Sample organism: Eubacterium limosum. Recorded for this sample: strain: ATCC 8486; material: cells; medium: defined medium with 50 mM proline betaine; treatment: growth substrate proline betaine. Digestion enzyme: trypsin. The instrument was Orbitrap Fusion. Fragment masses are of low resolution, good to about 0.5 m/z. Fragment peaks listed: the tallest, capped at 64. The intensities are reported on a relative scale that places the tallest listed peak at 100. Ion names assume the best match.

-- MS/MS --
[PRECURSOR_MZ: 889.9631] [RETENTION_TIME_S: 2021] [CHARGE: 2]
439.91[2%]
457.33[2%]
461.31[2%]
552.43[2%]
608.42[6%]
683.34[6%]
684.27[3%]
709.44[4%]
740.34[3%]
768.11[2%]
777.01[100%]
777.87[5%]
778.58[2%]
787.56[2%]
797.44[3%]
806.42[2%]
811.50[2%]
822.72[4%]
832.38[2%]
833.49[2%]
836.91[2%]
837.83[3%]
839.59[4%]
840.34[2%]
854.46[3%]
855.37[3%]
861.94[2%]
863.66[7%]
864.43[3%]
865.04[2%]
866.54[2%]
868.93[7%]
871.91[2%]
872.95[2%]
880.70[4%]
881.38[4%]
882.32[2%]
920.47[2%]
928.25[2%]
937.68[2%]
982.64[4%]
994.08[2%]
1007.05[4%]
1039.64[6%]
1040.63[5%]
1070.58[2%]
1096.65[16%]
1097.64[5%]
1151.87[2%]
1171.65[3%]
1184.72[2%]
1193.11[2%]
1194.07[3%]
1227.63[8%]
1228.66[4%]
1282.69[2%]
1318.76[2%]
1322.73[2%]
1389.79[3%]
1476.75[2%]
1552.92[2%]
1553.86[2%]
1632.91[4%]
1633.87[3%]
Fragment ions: y5 = 461.31; y6 +F = 608.42; y7 +T = 709.44; y9 +C(+57.02)L = 982.64; y10 +G = 1039.64; y11 +G = 1096.65; y12 +M = 1227.63; y15^2+ +PEV = 777.01; b5 = 552.43; b6 +M = 683.34; b7 +G = 740.34; b8 +G = 797.44; b10 +C(+57.02)L = 1070.58; b11 +T = 1171.65; b12 +F = 1318.76; b13 +A = 1389.79; b14 +S = 1476.75; b16 +GV = 1632.91; b6 M+1 = 684.27; y10 M+1 = 1040.63; y11 M+1 = 1097.64; y12 M+1 = 1228.66; b16 M+1 = 1633.87
ID: ILPEVMGGC(+57.02)LTFASGVK [0.99]
Chemical formula: C79H131N19O23S2
Calculated mass: 1777.9107 Da
Precursor error: +0.6 ppm
Bond coverage: 11 of 16
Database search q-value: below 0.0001
Protein match: 3-dehydroquinate dehydratase (aroD, A0AAC9QR29)
Location: 201-217
Observed mass: 1777.912 Da
Order taken from the database: P3-V5, C9-L10, G15-V16